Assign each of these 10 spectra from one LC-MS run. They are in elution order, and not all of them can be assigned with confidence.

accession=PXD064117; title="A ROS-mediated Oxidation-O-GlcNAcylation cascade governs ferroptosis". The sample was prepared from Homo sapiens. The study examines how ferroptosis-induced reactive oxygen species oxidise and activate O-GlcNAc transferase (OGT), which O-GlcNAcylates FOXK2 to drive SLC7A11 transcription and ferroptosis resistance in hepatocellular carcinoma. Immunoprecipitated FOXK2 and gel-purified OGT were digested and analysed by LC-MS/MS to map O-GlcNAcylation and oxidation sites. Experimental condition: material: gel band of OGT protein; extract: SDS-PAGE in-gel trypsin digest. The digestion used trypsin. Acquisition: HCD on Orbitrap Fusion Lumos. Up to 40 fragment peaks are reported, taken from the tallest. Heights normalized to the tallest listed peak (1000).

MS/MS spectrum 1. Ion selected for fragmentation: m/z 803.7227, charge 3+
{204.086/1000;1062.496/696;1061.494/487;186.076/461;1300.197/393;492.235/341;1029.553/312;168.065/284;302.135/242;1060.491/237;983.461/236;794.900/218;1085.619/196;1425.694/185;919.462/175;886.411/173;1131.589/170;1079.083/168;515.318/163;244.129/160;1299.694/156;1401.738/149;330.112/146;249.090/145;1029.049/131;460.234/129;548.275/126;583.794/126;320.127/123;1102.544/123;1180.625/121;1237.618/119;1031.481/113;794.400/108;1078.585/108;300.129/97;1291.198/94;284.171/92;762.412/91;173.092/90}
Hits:
- STPDLLRDQQEAAPPGSVDHM(+15.99)K selected as M+1 [0.55]
- another sequence or form [0.45]
Measured neutral mass: 2408.146 Da (M+1 peak)
Peak assignments:
{204.086/1000 "unassigned";1062.496/696 "unassigned";1061.494/487 "unassigned";186.076/461 "unassigned";1300.197/393 "unassigned";492.235/341 "y9^2+";1029.553/312 "unassigned";168.065/284 "unassigned";302.135/242 "unassigned";1060.491/237 "unassigned";983.461/236 "y9";794.900/218 "unassigned";1085.619/196 "unassigned";1425.694/185 "b13";919.462/175 "y9-64";886.411/173 "y8";1131.589/170 "unassigned";1079.083/168 "unassigned";515.318/163 "unassigned";244.129/160 "unassigned";1299.694/156 "unassigned";1401.738/149 "unassigned";330.112/146 "unassigned";249.090/145 "unassigned";1029.049/131 "unassigned";460.234/129 "y9-64^2+";548.275/126 "unassigned";583.794/126 "unassigned";320.127/123 "unassigned";1102.544/123 "unassigned";1180.625/121 "unassigned";1237.618/119 "unassigned";1031.481/113 "unassigned";794.400/108 "unassigned";1078.585/108 "unassigned";300.129/97 "unassigned";1291.198/94 "unassigned";284.171/92 "unassigned";762.412/91 "unassigned";173.092/90 "unassigned"}

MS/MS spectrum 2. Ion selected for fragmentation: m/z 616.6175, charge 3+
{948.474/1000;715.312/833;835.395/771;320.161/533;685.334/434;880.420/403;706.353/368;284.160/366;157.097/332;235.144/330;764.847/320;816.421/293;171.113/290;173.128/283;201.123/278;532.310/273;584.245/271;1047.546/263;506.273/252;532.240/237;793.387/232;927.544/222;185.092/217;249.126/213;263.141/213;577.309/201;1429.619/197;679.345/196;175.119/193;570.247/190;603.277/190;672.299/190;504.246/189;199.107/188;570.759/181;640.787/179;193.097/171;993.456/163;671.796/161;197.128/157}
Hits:
- VGYVSSDFGNHPTSHLM [0.99]
Theoretical neutral mass: 1846.8308 Da
Mass error: -0.1 ppm
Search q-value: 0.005
From protein: UDP-N-acetylglucosamine--peptide N-acetylglucosaminyltransferase 110 kDa subunit (OGT, O15294)
Residues: 558-574
Organism: Homo sapiens
Measured neutral mass: 1846.831 Da
Peak assignments:
{948.474/1000 "unassigned";715.312/833 "y13^2+";835.395/771 "unassigned";320.161/533 "b3";685.334/434 "y6";880.420/403 "unassigned";706.353/368 "unassigned";284.160/366 "unassigned";157.097/332 "b2";235.144/330 "unassigned";764.847/320 "y14^2+";816.421/293 "unassigned";171.113/290 "unassigned";173.128/283 "unassigned";201.123/278 "unassigned";532.310/273 "unassigned";584.245/271 "unassigned";1047.546/263 "unassigned";506.273/252 "unassigned";532.240/237 "unassigned";793.387/232 "unassigned";927.544/222 "unassigned";185.092/217 "unassigned";249.126/213 "unassigned";263.141/213 "y2";577.309/201 "unassigned";1429.619/197 "y13";679.345/196 "unassigned";175.119/193 "unassigned";570.247/190 "unassigned";603.277/190 "unassigned";672.299/190 "b13-18^2+";504.246/189 "unassigned";199.107/188 "unassigned";570.759/181 "unassigned";640.787/179 "unassigned";193.097/171 "unassigned";993.456/163 "y9";671.796/161 "y12^2+";197.128/157 "unassigned"}

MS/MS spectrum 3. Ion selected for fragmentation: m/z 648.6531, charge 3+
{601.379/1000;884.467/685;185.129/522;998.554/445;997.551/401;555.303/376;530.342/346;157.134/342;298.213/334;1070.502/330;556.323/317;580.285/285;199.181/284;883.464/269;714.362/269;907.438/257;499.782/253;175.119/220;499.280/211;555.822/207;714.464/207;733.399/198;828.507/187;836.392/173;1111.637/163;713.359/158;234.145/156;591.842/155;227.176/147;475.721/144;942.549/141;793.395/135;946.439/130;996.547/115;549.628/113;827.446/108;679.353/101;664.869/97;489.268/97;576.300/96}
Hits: no confident match
Measured neutral mass: 1942.937 Da

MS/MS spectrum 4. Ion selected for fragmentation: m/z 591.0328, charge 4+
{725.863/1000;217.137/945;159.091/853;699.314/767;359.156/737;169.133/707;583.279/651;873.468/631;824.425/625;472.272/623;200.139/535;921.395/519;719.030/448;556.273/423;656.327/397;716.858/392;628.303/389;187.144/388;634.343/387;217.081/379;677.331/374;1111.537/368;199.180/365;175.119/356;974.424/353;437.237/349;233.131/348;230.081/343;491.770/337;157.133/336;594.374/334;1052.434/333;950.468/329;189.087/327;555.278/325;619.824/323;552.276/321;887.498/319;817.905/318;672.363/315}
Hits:
- M(+15.99)ISEFTWPN(+0.98)HDLPSDKEAVK [0.55]
- another sequence or form [0.45]
Measured neutral mass: 2360.102 Da
Peak assignments:
{725.863/1000 "y13^2+";217.137/945 "unassigned";159.091/853 "immonium W";699.314/767 "unassigned";359.156/737 "unassigned";169.133/707 "unassigned";583.279/651 "unassigned";873.468/631 "y8";824.425/625 "unassigned";472.272/623 "unassigned";200.139/535 "unassigned";921.395/519 "unassigned";719.030/448 "unassigned";556.273/423 "unassigned";656.327/397 "unassigned";716.858/392 "y13-18^2+";628.303/389 "unassigned";187.144/388 "unassigned";634.343/387 "unassigned";217.081/379 "unassigned";677.331/374 "y12^2+";1111.537/368 "unassigned";199.180/365 "unassigned";175.119/356 "unassigned";974.424/353 "unassigned";437.237/349 "y8^2+";233.131/348 "a2";230.081/343 "unassigned";491.770/337 "unassigned";157.133/336 "unassigned";594.374/334 "unassigned";1052.434/333 "unassigned";950.468/329 "unassigned";189.087/327 "unassigned";555.278/325 "unassigned";619.824/323 "y11^2+";552.276/321 "unassigned";887.498/319 "unassigned";817.905/318 "unassigned";672.363/315 "unassigned"}

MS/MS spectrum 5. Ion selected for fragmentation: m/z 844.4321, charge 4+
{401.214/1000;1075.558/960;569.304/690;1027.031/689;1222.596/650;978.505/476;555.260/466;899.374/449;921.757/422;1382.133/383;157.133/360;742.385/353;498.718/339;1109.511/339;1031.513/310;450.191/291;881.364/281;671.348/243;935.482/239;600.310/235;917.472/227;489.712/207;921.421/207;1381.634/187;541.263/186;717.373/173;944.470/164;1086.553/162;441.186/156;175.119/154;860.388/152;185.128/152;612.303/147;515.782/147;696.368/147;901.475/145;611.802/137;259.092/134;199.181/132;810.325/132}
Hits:
- EHHEHASAPLLPPPPTSALSSIASTTAASSAHAK selected as M+3 [0.90]
Theoretical neutral mass: 3370.6906 Da
From protein: Angiomotin-like protein 1 (AMOTL1, Q8IY63)
Residues: 836-869
Organism: Homo sapiens
Measured neutral mass: 3373.699 Da (M+3 peak)
Peak assignments:
{401.214/1000 "unassigned";1075.558/960 "y23^2+";569.304/690 "unassigned";1027.031/689 "y22^2+";1222.596/650 "b11";978.505/476 "y21^2+";555.260/466 "b10^2+";899.374/449 "b8";921.757/422 "unassigned";1382.133/383 "unassigned";157.133/360 "int. AL-28";742.385/353 "y8";498.718/339 "b9^2+";1109.511/339 "b10";1031.513/310 "y11";450.191/291 "b8^2+";881.364/281 "b8-18";671.348/243 "y7";935.482/239 "unassigned";600.310/235 "y6";917.472/227 "unassigned";489.712/207 "b9-18^2+";921.421/207 "unassigned";1381.634/187 "unassigned";541.263/186 "unassigned";717.373/173 "y23^3+";944.470/164 "unassigned";1086.553/162 "unassigned";441.186/156 "b8-18^2+";175.119/154 "unassigned";860.388/152 "unassigned";185.128/152 "int. AL";612.303/147 "b11^2+ isotope";515.782/147 "unassigned";696.368/147 "unassigned";901.475/145 "y29^3+";611.802/137 "b11^2+";259.092/134 "unassigned";199.181/132 "unassigned";810.325/132 "b7-18"}

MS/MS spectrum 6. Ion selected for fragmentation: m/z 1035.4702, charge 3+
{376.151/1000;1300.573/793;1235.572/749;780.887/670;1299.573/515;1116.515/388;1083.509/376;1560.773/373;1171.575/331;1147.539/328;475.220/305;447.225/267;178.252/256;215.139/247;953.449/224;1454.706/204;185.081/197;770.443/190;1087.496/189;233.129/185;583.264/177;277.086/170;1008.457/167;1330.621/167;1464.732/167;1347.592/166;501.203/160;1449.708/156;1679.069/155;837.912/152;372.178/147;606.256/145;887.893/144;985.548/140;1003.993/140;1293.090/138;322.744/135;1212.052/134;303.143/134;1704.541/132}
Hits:
- EIEM(+15.99)YQGAAQYENPPHIYALADNMYR selected as M+1 [0.90]
Theoretical neutral mass: 3102.3852 Da
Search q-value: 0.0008
From protein: Unconventional myosin-Ie (MYO1E, Q12965)
Residues: 72-97
Organism: Homo sapiens
Measured neutral mass: 3103.389 Da (M+1 peak)
Peak assignments:
{376.151/1000 "unassigned";1300.573/793 "b11";1235.572/749 "unassigned";780.887/670 "y13^2+";1299.573/515 "unassigned";1116.515/388 "y9";1083.509/376 "y18^2+";1560.773/373 "y13";1171.575/331 "unassigned";1147.539/328 "y20^2+";475.220/305 "unassigned";447.225/267 "unassigned";178.252/256 "unassigned";215.139/247 "a2";953.449/224 "y8";1454.706/204 "unassigned";185.081/197 "unassigned";770.443/190 "unassigned";1087.496/189 "unassigned";233.129/185 "unassigned";583.264/177 "y4";277.086/170 "unassigned";1008.457/167 "unassigned";1330.621/167 "unassigned";1464.732/167 "unassigned";1347.592/166 "unassigned";501.203/160 "b4-18";1449.708/156 "unassigned";1679.069/155 "unassigned";837.912/152 "y14^2+";372.178/147 "b3";606.256/145 "unassigned";887.893/144 "unassigned";985.548/140 "unassigned";1003.993/140 "unassigned";1293.090/138 "y22^2+";322.744/135 "unassigned";1212.052/134 "unassigned";303.143/134 "unassigned";1704.541/132 "unassigned"}

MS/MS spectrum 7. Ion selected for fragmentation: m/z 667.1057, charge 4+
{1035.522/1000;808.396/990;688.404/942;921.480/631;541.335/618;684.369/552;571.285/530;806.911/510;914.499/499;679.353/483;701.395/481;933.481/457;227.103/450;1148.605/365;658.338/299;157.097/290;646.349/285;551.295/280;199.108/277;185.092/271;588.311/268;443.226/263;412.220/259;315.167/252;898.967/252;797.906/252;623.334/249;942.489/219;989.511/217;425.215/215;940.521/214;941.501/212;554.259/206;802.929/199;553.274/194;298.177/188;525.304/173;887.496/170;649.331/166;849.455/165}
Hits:
- KALEVFPEFAAAHSNLAS(-18.01)VLQQQGK [0.20]
- KALEVFPEFAAAHS(-18.01)NLASVLQQQGK [0.15]
- another sequence or form [0.65]
Same sequence; the site is what is uncertain.
Measured neutral mass: 2664.394 Da
Peak assignments (top candidate):
{1035.522/1000 "unassigned";808.396/990 "unassigned";688.404/942 "b6";921.480/631 "unassigned";541.335/618 "b5";684.369/552 "y6-17";571.285/530 "y5-17";806.911/510 "b15^2+";914.499/499 "b8";679.353/483 "unassigned";701.395/481 "y6";933.481/457 "b18^2+";227.103/450 "int. PE";1148.605/365 "unassigned";658.338/299 "unassigned";157.097/290 "unassigned";646.349/285 "unassigned";551.295/280 "unassigned";199.108/277 "int. PE-28";185.092/271 "unassigned";588.311/268 "y5";443.226/263 "y4-17";412.220/259 "unassigned";315.167/252 "y3-17";898.967/252 "b17^2+";797.906/252 "b15-18^2+";623.334/249 "unassigned";942.489/219 "unassigned";989.511/217 "y19^2+";425.215/215 "unassigned";940.521/214 "y9";941.501/212 "unassigned";554.259/206 "unassigned";802.929/199 "y16^2+";553.274/194 "unassigned";298.177/188 "unassigned";525.304/173 "unassigned";887.496/170 "unassigned";649.331/166 "unassigned";849.455/165 "unassigned"}

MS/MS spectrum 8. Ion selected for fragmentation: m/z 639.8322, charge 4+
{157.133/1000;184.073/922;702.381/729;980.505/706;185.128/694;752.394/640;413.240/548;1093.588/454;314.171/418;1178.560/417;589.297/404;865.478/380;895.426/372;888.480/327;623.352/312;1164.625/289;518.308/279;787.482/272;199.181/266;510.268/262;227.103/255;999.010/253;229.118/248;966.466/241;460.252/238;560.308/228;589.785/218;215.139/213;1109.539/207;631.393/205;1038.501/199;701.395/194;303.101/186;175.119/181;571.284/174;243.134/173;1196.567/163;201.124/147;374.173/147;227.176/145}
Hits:
- ALEVFPEFAAAHSNLASVLQ(+0.98)QQGK [0.85]
- another sequence or form [0.15]
Theoretical neutral mass: 2555.3020 Da
Mass error: -0.9 ppm
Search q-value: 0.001
From protein: UDP-N-acetylglucosamine--peptide N-acetylglucosaminyltransferase 110 kDa subunit (OGT, O15294)
Residues: 353-376
Organism: Homo sapiens
Measured neutral mass: 2555.300 Da
Peak assignments:
{157.133/1000 "a2";184.073/922 "unassigned";702.381/729 "y6";980.505/706 "unassigned";185.128/694 "b2";752.394/640 "unassigned";413.240/548 "b4";1093.588/454 "unassigned";314.171/418 "b3";1178.560/417 "unassigned";589.297/404 "y5";865.478/380 "unassigned";895.426/372 "unassigned";888.480/327 "y8";623.352/312 "unassigned";1164.625/289 "unassigned";518.308/279 "unassigned";787.482/272 "unassigned";199.181/266 "unassigned";510.268/262 "unassigned";227.103/255 "unassigned";999.010/253 "y19^2+";229.118/248 "unassigned";966.466/241 "unassigned";460.252/238 "y4";560.308/228 "b5";589.785/218 "unassigned";215.139/213 "unassigned";1109.539/207 "unassigned";631.393/205 "unassigned";1038.501/199 "unassigned";701.395/194 "unassigned";303.101/186 "unassigned";175.119/181 "unassigned";571.284/174 "unassigned";243.134/173 "unassigned";1196.567/163 "unassigned";201.124/147 "unassigned";374.173/147 "int. FPE";227.176/145 "unassigned"}

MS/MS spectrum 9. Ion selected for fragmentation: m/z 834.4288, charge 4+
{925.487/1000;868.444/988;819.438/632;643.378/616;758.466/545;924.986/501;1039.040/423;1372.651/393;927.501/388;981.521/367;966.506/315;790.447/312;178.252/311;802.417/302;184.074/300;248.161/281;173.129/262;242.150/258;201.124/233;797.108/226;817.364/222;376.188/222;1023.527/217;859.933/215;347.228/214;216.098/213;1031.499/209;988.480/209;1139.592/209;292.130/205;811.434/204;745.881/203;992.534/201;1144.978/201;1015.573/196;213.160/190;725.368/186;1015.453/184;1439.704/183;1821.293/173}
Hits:
- KYQLTNAFGSFDLLDNTDIHLHFPAGAVTK selected as M+1 [0.90]
Theoretical neutral mass: 3332.6830 Da
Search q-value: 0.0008
From protein: Lon protease homolog 2, peroxisomal (LONP2, Q86WA8)
Residues: 710-739
Organism: Homo sapiens
Measured neutral mass: 3333.686 Da (M+1 peak)
Peak assignments:
{925.487/1000 "y17^2+ isotope";868.444/988 "y16^2+";819.438/632 "b7";643.378/616 "y7";758.466/545 "unassigned";924.986/501 "y17^2+";1039.040/423 "y19^2+";1372.651/393 "b12";927.501/388 "y9";981.521/367 "y18^2+";966.506/315 "b8";790.447/312 "y8";178.252/311 "unassigned";802.417/302 "b7-17";184.074/300 "unassigned";248.161/281 "y2";173.129/262 "unassigned";242.150/258 "int. QL";201.124/233 "y4-17^2+";797.108/226 "unassigned";817.364/222 "unassigned";376.188/222 "int. FDL";1023.527/217 "b9";859.933/215 "y16-17^2+";347.228/214 "y3";216.098/213 "int. TN";1031.499/209 "unassigned";988.480/209 "unassigned";1139.592/209 "unassigned";292.130/205 "int. YQ";811.434/204 "unassigned";745.881/203 "unassigned";992.534/201 "unassigned";1144.978/201 "unassigned";1015.573/196 "unassigned";213.160/190 "unassigned";725.368/186 "unassigned";1015.453/184 "unassigned";1439.704/183 "unassigned";1821.293/173 "unassigned"}

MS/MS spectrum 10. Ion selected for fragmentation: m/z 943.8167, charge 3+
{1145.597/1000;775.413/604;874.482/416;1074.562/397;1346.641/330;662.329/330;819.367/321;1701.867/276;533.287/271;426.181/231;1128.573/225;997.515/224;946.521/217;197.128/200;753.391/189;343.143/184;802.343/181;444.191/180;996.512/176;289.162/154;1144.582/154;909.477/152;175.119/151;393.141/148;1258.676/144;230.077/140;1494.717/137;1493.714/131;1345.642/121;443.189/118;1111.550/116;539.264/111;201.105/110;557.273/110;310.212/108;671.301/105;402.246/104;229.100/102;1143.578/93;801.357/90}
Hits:
- SSNTALNMPVIPMNTIAEAVIEMINR [0.90]
Theoretical neutral mass: 2828.4235 Da
Mass error: +1.7 ppm
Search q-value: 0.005
From protein: UDP-N-acetylglucosamine--peptide N-acetylglucosaminyltransferase 110 kDa subunit (OGT, O15294)
Residues: 767-792
Organism: Homo sapiens
Measured neutral mass: 2828.428 Da
Peak assignments:
{1145.597/1000 "y10";775.413/604 "y6";874.482/416 "y7";1074.562/397 "y9";1346.641/330 "unassigned";662.329/330 "y5";819.367/321 "b8";1701.867/276 "y15";533.287/271 "y4";426.181/231 "unassigned";1128.573/225 "b11";997.515/224 "unassigned";946.521/217 "unassigned";197.128/200 "int. PV";753.391/189 "unassigned";343.143/184 "int. NMP";802.343/181 "b8-17";444.191/180 "int. PMNT";996.512/176 "unassigned";289.162/154 "y2";1144.582/154 "unassigned";909.477/152 "unassigned";175.119/151 "y1";393.141/148 "unassigned";1258.676/144 "y11";230.077/140 "unassigned";1494.717/137 "unassigned";1493.714/131 "unassigned";1345.642/121 "unassigned";443.189/118 "b5-18";1111.550/116 "b11-17";539.264/111 "unassigned";201.105/110 "int. MP-28";557.273/110 "int. PMNTI";310.212/108 "int. PVI";671.301/105 "b7-17";402.246/104 "y3";229.100/102 "int. MP";1143.578/93 "unassigned";801.357/90 "b8-18"}